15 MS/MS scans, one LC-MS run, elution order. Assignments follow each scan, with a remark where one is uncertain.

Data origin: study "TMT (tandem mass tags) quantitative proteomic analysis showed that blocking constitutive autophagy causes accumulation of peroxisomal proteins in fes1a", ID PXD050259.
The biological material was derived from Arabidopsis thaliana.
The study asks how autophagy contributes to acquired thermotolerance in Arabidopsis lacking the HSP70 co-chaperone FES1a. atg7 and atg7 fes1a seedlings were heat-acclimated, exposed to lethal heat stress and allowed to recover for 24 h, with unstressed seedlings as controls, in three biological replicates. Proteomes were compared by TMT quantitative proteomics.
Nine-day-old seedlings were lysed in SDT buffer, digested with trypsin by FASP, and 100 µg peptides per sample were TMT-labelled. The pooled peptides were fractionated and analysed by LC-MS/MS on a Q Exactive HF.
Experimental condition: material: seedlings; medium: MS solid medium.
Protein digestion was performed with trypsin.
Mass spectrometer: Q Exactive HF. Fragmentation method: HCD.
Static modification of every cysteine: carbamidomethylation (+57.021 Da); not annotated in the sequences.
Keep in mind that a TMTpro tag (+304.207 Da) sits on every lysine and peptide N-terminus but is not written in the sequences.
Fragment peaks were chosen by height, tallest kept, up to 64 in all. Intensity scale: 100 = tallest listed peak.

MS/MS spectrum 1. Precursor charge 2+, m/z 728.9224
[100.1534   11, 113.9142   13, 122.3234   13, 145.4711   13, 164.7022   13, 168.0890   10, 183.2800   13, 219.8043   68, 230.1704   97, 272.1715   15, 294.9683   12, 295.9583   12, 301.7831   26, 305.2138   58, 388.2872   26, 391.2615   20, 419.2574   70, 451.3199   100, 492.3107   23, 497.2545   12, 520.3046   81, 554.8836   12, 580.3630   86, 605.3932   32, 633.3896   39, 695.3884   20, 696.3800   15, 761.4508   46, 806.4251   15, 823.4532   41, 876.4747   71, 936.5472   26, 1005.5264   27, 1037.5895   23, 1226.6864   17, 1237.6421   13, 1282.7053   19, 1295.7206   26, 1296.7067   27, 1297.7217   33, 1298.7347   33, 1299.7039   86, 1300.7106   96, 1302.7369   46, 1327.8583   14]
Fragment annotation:
ion	m/z
cleaved tag	305.2138
a1	391.2615
b1	419.2574
y1	451.3199
a2	492.3107
b2	520.3046
y2	580.3630
a3	605.3932
b3	633.3896
y3	695.3884
b4	761.4508
y4-NH3	806.4251
y4	823.4532
b5	876.4747
b6	1005.5264
y6	1037.5895
Proposed sequence: NTIQDEK selected as M+1 (99%)
Formula: C50[13C]14H108N12[15N]4O21; Calculated monoisotopic mass: 1454.8226 Da; Intensity explained: 48%

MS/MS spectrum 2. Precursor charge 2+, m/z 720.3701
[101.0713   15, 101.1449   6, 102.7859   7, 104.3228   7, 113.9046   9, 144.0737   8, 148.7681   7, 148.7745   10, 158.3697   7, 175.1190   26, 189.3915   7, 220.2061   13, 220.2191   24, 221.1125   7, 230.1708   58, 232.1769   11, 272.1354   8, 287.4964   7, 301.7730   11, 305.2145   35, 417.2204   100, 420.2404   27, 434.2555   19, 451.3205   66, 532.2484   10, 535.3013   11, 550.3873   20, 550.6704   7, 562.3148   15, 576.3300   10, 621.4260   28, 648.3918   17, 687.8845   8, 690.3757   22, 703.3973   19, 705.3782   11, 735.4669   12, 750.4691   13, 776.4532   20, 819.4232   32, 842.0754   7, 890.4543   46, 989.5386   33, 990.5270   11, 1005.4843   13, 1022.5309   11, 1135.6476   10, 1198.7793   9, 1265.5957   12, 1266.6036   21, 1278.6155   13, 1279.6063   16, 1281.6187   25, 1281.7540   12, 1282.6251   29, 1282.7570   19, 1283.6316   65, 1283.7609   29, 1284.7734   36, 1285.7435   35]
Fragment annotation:
ion	m/z
imm(Q)	101.0713
y1	175.1190
y2-NH3	272.1354
cleaved tag	305.2145
y3	417.2204
b1	434.2555
y4	532.2484
b2	535.3013
b3	648.3918
b4	776.4532
b5-NH3	890.4543
y8	1005.4843
b6	1022.5309
Proposed sequence: ETIQMDQNR selected as M+1 (99%)
Formula: C52[13C]7H100N16[15N]2O21S; Calculated monoisotopic mass: 1437.7207 Da; Intensity explained: 27%

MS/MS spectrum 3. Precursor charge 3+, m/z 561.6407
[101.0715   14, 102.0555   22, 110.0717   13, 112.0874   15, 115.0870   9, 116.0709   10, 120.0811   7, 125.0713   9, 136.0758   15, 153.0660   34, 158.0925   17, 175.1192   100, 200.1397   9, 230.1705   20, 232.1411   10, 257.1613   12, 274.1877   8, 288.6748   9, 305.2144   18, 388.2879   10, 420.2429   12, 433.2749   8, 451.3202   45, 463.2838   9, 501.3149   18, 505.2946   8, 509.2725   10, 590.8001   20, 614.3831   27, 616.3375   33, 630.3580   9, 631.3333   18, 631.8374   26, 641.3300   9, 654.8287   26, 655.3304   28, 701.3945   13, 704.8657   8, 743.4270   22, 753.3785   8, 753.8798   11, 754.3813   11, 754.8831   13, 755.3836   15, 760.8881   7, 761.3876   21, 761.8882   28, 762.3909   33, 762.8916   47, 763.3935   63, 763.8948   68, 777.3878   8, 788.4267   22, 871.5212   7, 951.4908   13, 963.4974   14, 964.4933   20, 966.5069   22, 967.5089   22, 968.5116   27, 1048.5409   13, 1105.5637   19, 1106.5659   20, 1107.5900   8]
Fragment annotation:
ion	m/z
imm(Q)	101.0715
imm(E)	102.0555
imm(R-NH3)	112.0874
imm(Y)	136.0758
y1-NH3	158.0925
y1	175.1192
y2-NH3	257.1613
y2	274.1877
b2++	288.6748
cleaved tag	305.2144
b1	420.2429
y4	501.3149
b8++	590.8001
b3-NH3	616.3375
y5	630.3580
y11++	631.3333
y11++ M+1	631.8374
b9++	654.8287
b9++ M+1	655.3304
y6	701.3945
y7	788.4267
y8	951.4908
y9	1048.5409
y10	1105.5637
y10 M+1	1106.5659
Proposed sequence: DRGPYSAEQVVR selected as M+2 (99%)
Formula: C66[13C]7H118N20[15N]2O23; Calculated monoisotopic mass: 1679.8916 Da; Intensity explained: 42%

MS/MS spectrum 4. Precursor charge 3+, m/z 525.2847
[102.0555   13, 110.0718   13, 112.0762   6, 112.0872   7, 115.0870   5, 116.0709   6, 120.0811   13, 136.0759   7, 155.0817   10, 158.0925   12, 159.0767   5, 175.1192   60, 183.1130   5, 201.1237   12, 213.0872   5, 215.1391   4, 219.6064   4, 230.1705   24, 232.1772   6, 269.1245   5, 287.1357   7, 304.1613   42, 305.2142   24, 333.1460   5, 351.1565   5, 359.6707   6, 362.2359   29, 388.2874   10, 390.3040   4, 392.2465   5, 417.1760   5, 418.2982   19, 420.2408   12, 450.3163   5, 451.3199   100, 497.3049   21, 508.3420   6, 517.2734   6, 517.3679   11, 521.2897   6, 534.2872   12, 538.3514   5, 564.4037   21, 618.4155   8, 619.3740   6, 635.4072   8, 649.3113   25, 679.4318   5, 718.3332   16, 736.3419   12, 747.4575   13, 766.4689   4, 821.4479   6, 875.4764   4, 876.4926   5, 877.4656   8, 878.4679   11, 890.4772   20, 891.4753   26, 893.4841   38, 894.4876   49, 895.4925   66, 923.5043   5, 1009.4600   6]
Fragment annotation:
ion	m/z
cleaved tag	305.2142
a1	392.2465
b1	420.2408
y1	451.3199
b2	534.2872
y2	564.4037
b3	649.3113
y3	679.4318
b4-H2O	718.3332
b4	736.3419
y4	766.4689
Proposed sequence: DNDSASDIK selected as M+1 (99%)
Formula: C53[13C]14H111N13[15N]4O25; Calculated monoisotopic mass: 1571.8288 Da; Intensity explained: 25%

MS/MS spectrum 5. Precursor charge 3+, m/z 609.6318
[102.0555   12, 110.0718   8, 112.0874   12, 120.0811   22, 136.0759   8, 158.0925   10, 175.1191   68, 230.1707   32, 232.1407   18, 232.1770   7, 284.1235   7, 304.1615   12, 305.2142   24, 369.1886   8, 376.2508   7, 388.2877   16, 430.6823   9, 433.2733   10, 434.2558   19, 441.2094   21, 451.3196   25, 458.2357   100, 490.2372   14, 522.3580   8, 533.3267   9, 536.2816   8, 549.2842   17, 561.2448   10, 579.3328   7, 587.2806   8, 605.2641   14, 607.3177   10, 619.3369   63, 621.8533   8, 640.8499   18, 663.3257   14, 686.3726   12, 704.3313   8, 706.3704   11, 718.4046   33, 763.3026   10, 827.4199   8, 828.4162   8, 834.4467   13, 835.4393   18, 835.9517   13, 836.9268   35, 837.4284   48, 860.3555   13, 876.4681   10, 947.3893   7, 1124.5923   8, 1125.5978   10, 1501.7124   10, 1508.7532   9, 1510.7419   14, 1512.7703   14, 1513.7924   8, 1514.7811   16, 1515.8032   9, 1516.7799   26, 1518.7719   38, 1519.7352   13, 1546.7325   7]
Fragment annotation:
ion	m/z
imm(E)	102.0555
imm(R-NH3)	112.0874
imm(F)	120.0811
y1-NH3	158.0925
y1	175.1191
cleaved tag	305.2142
b1	433.2733
y5	490.2372
y6	605.2641
y7	704.3313
b4	706.3704
Proposed sequence: QSGEAGAAFVN(deam)SGGNR (55%); or ACSSSSSSGYFARR (10%)

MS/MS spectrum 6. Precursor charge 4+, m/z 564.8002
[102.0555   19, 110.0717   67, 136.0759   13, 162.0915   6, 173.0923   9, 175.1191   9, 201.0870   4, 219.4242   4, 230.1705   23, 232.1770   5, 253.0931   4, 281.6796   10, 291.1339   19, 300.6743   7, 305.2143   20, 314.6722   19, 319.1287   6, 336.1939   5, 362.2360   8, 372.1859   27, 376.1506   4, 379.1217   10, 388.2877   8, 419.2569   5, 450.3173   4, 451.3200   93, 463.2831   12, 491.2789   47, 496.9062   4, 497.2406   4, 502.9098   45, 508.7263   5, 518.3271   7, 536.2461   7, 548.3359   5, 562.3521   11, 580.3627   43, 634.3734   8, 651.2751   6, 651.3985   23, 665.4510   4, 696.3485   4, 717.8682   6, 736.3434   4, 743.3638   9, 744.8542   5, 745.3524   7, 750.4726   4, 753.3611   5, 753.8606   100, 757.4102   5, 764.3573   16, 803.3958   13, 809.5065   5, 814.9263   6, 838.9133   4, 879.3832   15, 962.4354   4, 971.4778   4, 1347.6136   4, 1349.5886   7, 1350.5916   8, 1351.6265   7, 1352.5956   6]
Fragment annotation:
ion	m/z
imm(E)	102.0555
imm(H)	110.0717
imm(Y)	136.0759
int. AE-CO	173.0923
int. AE	201.0870
int. HD	253.0931
y2-H2O++	281.6796
cleaved tag	305.2143
b3++	314.6722
b1	362.2360
b4++	372.1859
y1	451.3200
a2	463.2831
b2	491.2789
b10+++	502.9098
int. DRTY	536.2461
y2-H2O	562.3521
y2	580.3627
y3-NH3	634.3734
y3	651.3985
b9++	696.3485
b4	743.3638
b10-H2O++	744.8542
b10-NH3++	745.3524
y4	750.4726
b10++	753.8606
y10++	757.4102
b11++	803.3958
y11++	814.9263
b12++	838.9133
b6	971.4778
Proposed sequence: GEHDIDRTYDVAEK (99%)
Formula: C85[13C]14H156N22[15N]4O33; Calculated monoisotopic mass: 2255.1679 Da; Intensity explained: 73%; Specificity: one end was not made by the enzyme

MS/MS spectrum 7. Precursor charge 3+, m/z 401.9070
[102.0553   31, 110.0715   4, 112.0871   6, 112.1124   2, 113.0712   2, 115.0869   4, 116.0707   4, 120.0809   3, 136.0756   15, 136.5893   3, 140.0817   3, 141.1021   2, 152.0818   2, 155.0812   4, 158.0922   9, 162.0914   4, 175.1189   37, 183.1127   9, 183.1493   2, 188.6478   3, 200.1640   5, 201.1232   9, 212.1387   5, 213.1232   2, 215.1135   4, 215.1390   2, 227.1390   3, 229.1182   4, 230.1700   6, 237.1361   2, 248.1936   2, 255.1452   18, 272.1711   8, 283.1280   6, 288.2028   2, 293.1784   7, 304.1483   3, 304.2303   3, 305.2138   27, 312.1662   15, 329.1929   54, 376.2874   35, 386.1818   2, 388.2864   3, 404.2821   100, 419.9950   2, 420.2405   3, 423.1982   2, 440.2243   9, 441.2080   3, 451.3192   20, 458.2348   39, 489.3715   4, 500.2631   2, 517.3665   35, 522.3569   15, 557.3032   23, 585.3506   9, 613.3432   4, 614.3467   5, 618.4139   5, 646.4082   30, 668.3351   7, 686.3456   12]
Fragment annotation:
ion	m/z
imm(E)	102.0553
imm(R-NH3)	112.0871
y2++	136.5893
int. GP	155.0812
y1-NH3	158.0922
y1	175.1189
int. EV-CO	201.1232
int. EV	229.1182
y2-NH3	255.1452
y2	272.1711
cleaved tag	305.2138
y3-NH3	312.1662
y3	329.1929
a1	376.2874
b1	404.2821
y4-H2O	440.2243
y4-NH3	441.2080
y4	458.2348
a2	489.3715
b2	517.3665
y5	557.3032
a3	618.4139
b3	646.4082
y6-H2O	668.3351
y6	686.3456
Proposed sequence: VIEVEGPR selected as M+1 (99%)
Formula: C47[13C]7H92N12[15N]2O16; Calculated monoisotopic mass: 1201.6991 Da; Intensity explained: 74%

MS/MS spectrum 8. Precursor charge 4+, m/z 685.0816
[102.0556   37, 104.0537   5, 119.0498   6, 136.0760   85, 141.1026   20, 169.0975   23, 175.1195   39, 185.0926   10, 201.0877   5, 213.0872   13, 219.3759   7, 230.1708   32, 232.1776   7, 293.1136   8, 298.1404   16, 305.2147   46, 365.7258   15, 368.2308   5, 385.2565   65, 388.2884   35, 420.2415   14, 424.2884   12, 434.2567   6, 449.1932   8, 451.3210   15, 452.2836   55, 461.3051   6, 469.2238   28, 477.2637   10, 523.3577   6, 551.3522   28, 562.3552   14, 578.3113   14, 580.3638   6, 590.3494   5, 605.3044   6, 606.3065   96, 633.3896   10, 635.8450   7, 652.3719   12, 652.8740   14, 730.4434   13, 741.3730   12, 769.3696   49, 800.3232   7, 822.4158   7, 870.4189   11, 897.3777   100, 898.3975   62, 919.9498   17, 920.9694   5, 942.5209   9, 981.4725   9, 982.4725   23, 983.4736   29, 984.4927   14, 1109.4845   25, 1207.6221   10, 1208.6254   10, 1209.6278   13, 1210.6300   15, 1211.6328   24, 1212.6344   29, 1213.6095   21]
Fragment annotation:
ion	m/z
imm(E)	102.0556
imm(M)	104.0537
imm(Y)	136.0760
y1	175.1195
int. EPA	298.1404
cleaved tag	305.2147
b1	420.2415
y7++	449.1932
y3	469.2238
b2	477.2637
a3	578.3113
b3	606.3065
int. AEK	633.3896
int. PAEK	730.4434
a4	741.3730
b4	769.3696
y6	800.3232
y7	897.3777
y13++	919.9498
int. PAEKPD	942.5209
Proposed sequence: DGEYEPAEKPDPDTDYMR selected as M+1 (99%)
Formula: C106[13C]14H180N24[15N]4O42S; Calculated monoisotopic mass: 2735.2882 Da; Intensity explained: 45%

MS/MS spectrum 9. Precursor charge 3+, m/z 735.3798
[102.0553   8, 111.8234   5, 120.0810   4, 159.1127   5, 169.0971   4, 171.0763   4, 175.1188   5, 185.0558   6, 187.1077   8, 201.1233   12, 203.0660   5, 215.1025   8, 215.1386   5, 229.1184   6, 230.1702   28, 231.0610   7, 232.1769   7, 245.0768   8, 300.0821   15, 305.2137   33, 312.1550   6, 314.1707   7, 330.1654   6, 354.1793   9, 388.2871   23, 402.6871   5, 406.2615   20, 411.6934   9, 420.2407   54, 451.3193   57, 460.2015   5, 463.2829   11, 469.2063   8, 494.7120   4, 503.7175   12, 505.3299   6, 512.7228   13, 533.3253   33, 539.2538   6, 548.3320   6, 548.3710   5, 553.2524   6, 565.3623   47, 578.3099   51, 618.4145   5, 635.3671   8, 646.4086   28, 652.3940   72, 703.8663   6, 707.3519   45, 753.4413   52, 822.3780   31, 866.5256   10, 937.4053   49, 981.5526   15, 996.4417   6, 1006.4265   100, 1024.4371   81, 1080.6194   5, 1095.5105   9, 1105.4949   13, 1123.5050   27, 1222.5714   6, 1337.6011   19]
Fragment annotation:
ion	m/z
imm(E)	102.0553
int. SV-CO	159.1127
int. SV-H2O	169.0971
int. DS-H2O	185.0558
int. SV	187.1077
int. DL-CO	201.1233
int. DS	203.0660
int. VD	215.1025
int. LT	215.1386
int. DL	229.1184
int. DD	231.0610
int. DE	245.0768
cleaved tag	305.2137
int. DLT-H2O	312.1550
int. VVD	314.1707
int. DLT	330.1654
b1	406.2615
y1	451.3193
b2	463.2829
y2-NH3	548.3320
y2	565.3623
b3	578.3099
y3-NH3	635.3671
y3	652.3940
b4	707.3519
y4	753.4413
b5	822.3780
y5	866.5256
b6	937.4053
y6	981.5526
a7	996.4417
b7-H2O	1006.4265
b7	1024.4371
y7	1080.6194
a8	1095.5105
b8-H2O	1105.4949
b8	1123.5050
b9	1222.5714
b10	1337.6011
Proposed sequence: TGDEDDSVVDLTSNK selected as M+1 (99%)
Formula: C79[13C]14H153N19[15N]4O37; Calculated monoisotopic mass: 2202.1149 Da; Intensity explained: 74%

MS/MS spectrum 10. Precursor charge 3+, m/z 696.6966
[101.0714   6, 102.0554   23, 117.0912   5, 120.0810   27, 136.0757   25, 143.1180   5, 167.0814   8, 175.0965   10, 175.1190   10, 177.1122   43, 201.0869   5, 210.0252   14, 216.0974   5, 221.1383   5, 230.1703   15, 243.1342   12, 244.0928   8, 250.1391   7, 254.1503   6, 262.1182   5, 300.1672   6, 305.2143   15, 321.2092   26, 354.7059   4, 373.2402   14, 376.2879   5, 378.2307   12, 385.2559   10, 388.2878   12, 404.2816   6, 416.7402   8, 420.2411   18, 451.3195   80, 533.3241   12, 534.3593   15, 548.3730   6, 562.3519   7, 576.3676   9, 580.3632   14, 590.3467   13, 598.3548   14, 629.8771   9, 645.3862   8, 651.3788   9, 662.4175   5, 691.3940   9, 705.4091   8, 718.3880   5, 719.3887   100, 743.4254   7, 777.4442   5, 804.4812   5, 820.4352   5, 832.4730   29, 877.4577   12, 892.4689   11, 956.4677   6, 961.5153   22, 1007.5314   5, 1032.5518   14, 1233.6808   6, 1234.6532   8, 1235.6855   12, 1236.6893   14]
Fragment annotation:
ion	m/z
imm(Q)	101.0714
imm(E)	102.0554
cleaved tag	305.2143
b1	420.2411
y1	451.3195
b2	533.3241
y2-CH4SO	534.3593
a3	562.3519
b3	590.3467
y2	598.3548
y3-CH4SO	662.4175
a4	691.3940
b4	719.3887
y4-CH4SO	777.4442
a5	804.4812
b5	832.4730
y5-CH4SO	892.4689
y5	956.4677
b6	961.5153
b7	1032.5518
Proposed sequence: DLGEIEAVDDQM(ox)K selected as M+1 (98%)
Formula: C76[13C]14H149N17[15N]4O32S; Calculated monoisotopic mass: 2086.0749 Da; Intensity explained: 47%

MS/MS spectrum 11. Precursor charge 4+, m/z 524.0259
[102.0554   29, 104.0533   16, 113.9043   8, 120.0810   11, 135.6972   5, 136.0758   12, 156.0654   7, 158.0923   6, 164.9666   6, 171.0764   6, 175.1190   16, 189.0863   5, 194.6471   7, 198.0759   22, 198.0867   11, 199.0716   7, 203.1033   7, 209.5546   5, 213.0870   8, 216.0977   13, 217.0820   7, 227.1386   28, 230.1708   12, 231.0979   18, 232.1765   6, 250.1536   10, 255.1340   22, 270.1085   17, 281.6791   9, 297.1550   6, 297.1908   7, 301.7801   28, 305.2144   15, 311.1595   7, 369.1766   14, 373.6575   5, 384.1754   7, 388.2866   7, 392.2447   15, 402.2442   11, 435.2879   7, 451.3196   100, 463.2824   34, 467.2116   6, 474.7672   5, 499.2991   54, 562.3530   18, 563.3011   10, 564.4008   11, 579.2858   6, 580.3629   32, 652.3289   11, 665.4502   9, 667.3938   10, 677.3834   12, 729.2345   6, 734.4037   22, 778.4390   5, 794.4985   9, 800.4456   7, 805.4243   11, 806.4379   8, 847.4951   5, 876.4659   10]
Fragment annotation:
ion	m/z
imm(E)	102.0554
imm(M)	104.0533
y2-H2O++	281.6791
cleaved tag	305.2144
b1	392.2447
a2	435.2879
y1	451.3196
b2	463.2824
b3	562.3530
y2	580.3629
y3	667.3938
b4	677.3834
b5	734.4037
y4-H2O	778.4390
b6	847.4951
Proposed sequence: SAVDGLTEMSESEK selected as M+2 (99%)
Formula: C75[13C]14H149N17[15N]4O33S; Calculated monoisotopic mass: 2090.0698 Da; Intensity explained: 38%

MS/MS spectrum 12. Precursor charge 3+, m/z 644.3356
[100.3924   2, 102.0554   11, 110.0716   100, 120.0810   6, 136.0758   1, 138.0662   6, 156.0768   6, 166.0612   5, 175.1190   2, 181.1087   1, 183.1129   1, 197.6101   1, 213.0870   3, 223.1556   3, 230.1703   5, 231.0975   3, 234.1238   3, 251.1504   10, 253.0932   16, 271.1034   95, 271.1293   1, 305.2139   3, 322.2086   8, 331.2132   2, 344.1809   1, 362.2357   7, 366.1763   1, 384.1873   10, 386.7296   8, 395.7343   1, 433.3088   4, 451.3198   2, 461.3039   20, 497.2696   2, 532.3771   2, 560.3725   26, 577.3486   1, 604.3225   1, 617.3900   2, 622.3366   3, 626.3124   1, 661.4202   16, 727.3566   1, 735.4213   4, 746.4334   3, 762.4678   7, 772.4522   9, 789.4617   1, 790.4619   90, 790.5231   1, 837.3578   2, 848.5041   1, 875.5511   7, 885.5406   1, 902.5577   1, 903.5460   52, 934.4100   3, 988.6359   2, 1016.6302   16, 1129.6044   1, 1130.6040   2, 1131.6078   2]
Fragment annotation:
ion	m/z
imm(E)	102.0554
imm(F)	120.0810
y1	175.1190
cleaved tag	305.2139
b3-H2O	604.3225
b3	622.3366
b4	735.4213
y7	837.3578
b5	848.5041
y8	934.4100
Proposed sequence: ESTLIFPSEETSER selected as M+2 (55%)

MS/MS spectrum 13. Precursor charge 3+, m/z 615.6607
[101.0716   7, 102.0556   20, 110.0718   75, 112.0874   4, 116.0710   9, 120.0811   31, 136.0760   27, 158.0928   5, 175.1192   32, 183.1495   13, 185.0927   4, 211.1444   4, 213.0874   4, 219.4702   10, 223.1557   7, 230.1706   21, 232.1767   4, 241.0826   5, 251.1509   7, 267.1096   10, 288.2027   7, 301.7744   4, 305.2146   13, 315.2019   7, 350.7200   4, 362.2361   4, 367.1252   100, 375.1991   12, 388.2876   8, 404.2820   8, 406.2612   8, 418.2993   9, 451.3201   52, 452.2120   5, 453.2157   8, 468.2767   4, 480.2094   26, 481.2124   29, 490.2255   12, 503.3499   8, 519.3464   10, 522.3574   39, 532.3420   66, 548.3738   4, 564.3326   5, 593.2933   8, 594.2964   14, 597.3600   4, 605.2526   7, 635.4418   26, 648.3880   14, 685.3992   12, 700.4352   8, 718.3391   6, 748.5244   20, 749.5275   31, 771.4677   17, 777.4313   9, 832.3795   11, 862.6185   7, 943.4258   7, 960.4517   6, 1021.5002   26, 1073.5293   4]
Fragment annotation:
ion	m/z
imm(Q)	101.0716
imm(E)	102.0556
imm(R-NH3)	112.0874
y1-NH3	158.0928
y1	175.1192
cleaved tag	305.2146
y3	375.1991
b1	418.2993
y4	490.2255
b2	532.3420
y5	605.2526
b4	700.4352
y6	718.3391
b5	771.4677
y7	832.3795
y9	1073.5293
Proposed sequence: LNPAAIQNIDDAER selected as M+1 (60%); or LNPAAIQ(deam)NIDDAER (25%); or LNPAAIQN(deam)IDDAER (5%)
Deamidation and a 13C precursor both add about 1 Da.

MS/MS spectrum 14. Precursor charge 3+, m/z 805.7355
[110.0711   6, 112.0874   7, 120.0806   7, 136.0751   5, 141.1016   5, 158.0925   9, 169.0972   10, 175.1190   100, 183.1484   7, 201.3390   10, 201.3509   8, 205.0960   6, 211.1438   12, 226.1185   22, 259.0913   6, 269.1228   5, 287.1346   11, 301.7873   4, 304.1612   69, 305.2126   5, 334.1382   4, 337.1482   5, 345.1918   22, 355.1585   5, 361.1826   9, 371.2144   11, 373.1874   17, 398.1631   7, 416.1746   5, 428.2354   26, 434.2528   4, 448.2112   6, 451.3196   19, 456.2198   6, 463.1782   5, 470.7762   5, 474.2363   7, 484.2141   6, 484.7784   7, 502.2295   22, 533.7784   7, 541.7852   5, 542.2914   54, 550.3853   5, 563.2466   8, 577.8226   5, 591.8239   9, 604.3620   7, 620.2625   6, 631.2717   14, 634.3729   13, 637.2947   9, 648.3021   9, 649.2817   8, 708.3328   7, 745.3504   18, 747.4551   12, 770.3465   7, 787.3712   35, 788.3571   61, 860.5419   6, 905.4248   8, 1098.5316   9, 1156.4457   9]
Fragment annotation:
ion	m/z
imm(R-NH3)	112.0874
imm(Y)	136.0751
y1-NH3	158.0925
y1	175.1190
cleaved tag	305.2126
y3	361.1826
b1	434.2528
y4	448.2112
int. QNVN	456.2198
y5	563.2466
b3	634.3729
b4	747.4551
b5	860.5419
y10	1156.4457
Proposed sequence: EVTLLGQNVNSYNDDSADR selected as M+1 (95%)
Formula: C94[13C]7H161N27[15N]2O39; Calculated monoisotopic mass: 2413.1682 Da; Intensity explained: 24%

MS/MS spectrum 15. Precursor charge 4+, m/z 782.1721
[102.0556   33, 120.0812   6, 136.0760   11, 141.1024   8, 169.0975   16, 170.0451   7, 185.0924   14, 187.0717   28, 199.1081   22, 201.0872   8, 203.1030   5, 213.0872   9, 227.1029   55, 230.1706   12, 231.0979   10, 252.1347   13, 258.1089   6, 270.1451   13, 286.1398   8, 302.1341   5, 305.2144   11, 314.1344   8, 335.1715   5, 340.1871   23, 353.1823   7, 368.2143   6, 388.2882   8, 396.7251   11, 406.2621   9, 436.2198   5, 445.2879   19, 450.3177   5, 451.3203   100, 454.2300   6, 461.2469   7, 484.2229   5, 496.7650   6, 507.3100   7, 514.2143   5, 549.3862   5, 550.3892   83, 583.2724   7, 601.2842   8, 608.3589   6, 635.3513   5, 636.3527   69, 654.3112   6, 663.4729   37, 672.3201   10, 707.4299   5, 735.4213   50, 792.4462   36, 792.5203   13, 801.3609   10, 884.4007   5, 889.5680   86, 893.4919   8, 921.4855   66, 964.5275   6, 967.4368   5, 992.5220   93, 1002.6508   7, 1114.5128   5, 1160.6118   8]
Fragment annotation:
ion	m/z
imm(E)	102.0556
int. AP-CO	141.1024
int. AP	169.0975
int. TT-H2O	185.0924
int. GE	187.0717
int. PE-CO	199.1081
int. EA	201.0872
int. TT	203.1030
int. TE-H2O	213.0872
int. PE	227.1029
int. TE	231.0979
int. PAT-H2O	252.1347
int. GEA	258.1089
int. PAT	270.1451
int. EVG	286.1398
int. TEA	302.1341
cleaved tag	305.2144
int. ELP	340.1871
b1	406.2621
y5++	445.2879
y1	451.3203
b2	507.3100
y2	550.3892
int. PATTTE	601.2842
a3	608.3589
b3	636.3527
y3	663.4729
a4	707.4299
b4	735.4213
b5	792.4462
y4	792.5203
y5	889.5680
a6	893.4919
b6	921.4855
a7	964.5275
b7	992.5220
y6	1002.6508
b9	1160.6118
Proposed sequence: TTEVGEAPATTTEAETTELPEIVK (99%)
Formula: C123[13C]14H227N27[15N]4O50; Calculated monoisotopic mass: 3124.6524 Da; Intensity explained: 85%; Specificity: one end was not made by the enzyme